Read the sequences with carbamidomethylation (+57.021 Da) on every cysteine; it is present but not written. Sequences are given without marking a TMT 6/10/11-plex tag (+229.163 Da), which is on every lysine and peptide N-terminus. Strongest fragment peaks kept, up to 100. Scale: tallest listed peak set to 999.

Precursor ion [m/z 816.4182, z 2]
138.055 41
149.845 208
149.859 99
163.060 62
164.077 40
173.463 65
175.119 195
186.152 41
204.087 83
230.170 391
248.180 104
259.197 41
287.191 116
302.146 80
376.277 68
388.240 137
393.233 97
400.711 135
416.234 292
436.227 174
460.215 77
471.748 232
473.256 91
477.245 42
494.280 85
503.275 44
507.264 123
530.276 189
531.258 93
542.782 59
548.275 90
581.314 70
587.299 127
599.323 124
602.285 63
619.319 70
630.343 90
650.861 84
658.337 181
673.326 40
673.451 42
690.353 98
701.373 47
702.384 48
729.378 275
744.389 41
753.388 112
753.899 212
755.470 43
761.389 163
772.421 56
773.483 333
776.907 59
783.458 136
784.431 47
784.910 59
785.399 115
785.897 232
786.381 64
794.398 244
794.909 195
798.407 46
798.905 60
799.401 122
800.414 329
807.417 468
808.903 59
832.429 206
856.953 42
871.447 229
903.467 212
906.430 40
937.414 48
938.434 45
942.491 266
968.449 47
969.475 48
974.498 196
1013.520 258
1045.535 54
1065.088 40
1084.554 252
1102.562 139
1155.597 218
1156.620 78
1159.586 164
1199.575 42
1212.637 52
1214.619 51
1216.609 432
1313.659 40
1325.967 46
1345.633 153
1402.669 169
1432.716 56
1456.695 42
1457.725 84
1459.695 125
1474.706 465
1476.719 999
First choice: GEGGGAAAAAAAAGTSGR (99%)
Mods: only the fixed ones | Formula: C62[13C]4H111N22[15N]O25 | Theoretical neutral mass: 1630.8226 Da | Backbone bonds with an ion: 16 of 17 | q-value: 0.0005 | Protein: EF-hand domain-containing protein (CHLRE_01g040850v5, A0A2K3E7D7) | Protein positions: 1147-1164 | Organism: Chlamydomonas reinhardtii | Observed mass: 1630.822 Da | Order taken from the database: S16-G17
What each peak is: [(807.417, "precursor-18(2+)"), (1216.609, "y16"), (230.170, "intact tag"), (800.414, "b8"), (416.234, "b2"), (729.378, "b7"), (942.491, "b10"), (1013.520, "b11"), (1084.554, "b12"), (871.447, "b9"), (1155.597, "b13"), (903.467, "y11"), (832.429, "y10"), (974.498, "y12"), (175.119, "y1"), (530.276, "b4"), (658.337, "b6"), (1159.586, "y15"), (761.389, "y9"), (1345.633, "y17"), (1102.562, "y14"), (388.240, "a2"), (587.299, "b5"), (287.191, "b1"), (690.353, "y8"), (531.258, "y6-17"), (473.256, "b3"), (548.275, "y6"), (630.343, "a6"), (1457.725, "b17"), (302.146, "y3-17"), (460.215, "y5-17"), (619.319, "y7"), (602.285, "y7-17"), (542.782, "y14-18(2+)"), (772.421, "a8"), (1045.535, "y13"), (1212.637, "b14"), (1199.575, "y16-17"), (477.245, "y5"), (259.197, "a1"), (673.326, "y17(2+)"), (1313.659, "b15")]

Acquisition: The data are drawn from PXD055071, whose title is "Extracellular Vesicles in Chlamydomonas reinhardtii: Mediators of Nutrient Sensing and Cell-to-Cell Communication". Organism: Chlamydomonas reinhardtii. Recorded for this sample: material: extracellular vesicles from culture medium. Digest: trypsin. Which instrument and fragmentation? Orbitrap Fusion and HCD.